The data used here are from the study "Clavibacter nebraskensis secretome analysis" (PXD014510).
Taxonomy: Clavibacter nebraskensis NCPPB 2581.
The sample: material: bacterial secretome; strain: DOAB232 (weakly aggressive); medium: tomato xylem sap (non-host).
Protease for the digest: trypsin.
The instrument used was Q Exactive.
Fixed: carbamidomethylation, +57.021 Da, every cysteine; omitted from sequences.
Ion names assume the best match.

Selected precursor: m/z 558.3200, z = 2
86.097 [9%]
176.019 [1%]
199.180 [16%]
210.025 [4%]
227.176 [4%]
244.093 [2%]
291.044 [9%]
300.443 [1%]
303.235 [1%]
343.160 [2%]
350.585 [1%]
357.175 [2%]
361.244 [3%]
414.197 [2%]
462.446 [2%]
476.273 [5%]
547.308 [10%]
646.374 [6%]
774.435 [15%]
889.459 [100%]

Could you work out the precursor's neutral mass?
Result 1114.625 Da; calc: (m/z − 1.00728) × 2.

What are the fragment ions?
L/I immonium (86.097), a2 (199.180), b2 (227.176), int(DGA) (244.093), int(DGAV) (343.160), int(IDGA) (357.175), y3 (361.244), y4 (476.273), y5 (547.308), y6 (646.374), y8 (774.435), y9 (889.459)

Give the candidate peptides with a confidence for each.
IIDGAVADLTK
Estimated probability: 99%
Competing matches: n/a

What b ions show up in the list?
b2.

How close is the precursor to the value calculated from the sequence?
Theory gives m/z 558.3190; the error is then +1.8 ppm.

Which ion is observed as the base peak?
At m/z 889.459 the ion is y9, which denotes the last 9 residues (DGAVADLTK), charge 1+.

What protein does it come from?
Large ribosomal subunit protein uL5 (rplE, A0AAI9ELB3), residues 63 to 73.